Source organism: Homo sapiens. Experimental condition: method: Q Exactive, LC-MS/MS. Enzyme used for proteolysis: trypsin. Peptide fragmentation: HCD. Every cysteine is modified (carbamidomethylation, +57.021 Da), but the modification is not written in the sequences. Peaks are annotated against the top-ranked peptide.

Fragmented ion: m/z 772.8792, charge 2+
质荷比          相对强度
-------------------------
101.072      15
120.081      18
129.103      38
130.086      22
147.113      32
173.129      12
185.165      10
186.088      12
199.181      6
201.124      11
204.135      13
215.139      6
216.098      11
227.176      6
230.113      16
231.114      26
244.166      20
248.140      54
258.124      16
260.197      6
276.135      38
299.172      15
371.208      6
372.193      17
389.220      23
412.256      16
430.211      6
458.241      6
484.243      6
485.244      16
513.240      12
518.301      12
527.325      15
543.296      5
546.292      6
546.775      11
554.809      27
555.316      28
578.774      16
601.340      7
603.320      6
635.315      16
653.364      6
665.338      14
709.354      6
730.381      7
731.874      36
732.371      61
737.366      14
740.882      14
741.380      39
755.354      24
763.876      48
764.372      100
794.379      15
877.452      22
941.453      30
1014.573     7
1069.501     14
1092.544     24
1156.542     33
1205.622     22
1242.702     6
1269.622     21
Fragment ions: 147.113 = y1 +K, 518.301 = y4 +QSR, 665.338 = y5 +M(ox), 794.379 = y6 +E, 941.453 = y7 +F, 1069.501 = y8 +Q, 1156.542 = y9 +S, 578.774 = y9++, 1269.622 = y10 +L, 635.315 = y10++, 276.135 = b2 +QF, 389.220 = b3 +L, 129.103 = y1-H2O, 130.086 = y1-NH3, 601.340 = y5-CH4SO, 730.381 = y6-CH4SO, 877.452 = y7-CH4SO, 1092.544 = y9-CH4SO, 546.775 = y9-CH4SO++, 1205.622 = y10-CH4SO, 603.320 = y10-CH4SO++, 258.124 = b2-H2O, 371.208 = b3-H2O, 372.193 = b3-NH3, 458.241 = b4-H2O, 101.072 = a1, 248.140 = a2, 740.882 = prec-CH4SO++, 763.876 = prec-H2O++, 764.372 = prec-NH3++, 173.129 = int(LS-CO), 201.124 = int(LS), 216.098 = int(SQ), 120.081 = imm. F
Sequence: QFLSQFEM(ox)QSRK [confident, 99%]
Formula: C67H105N19O21S | Mass error: -0.9 ppm | Explained intensity: 61% | Bonds covered: 8 of 11 | Protein match: Cleavage and polyadenylation specificity factor subunit 6 (CPSF6, Q16630) | Measured neutral mass: 1543.744 Da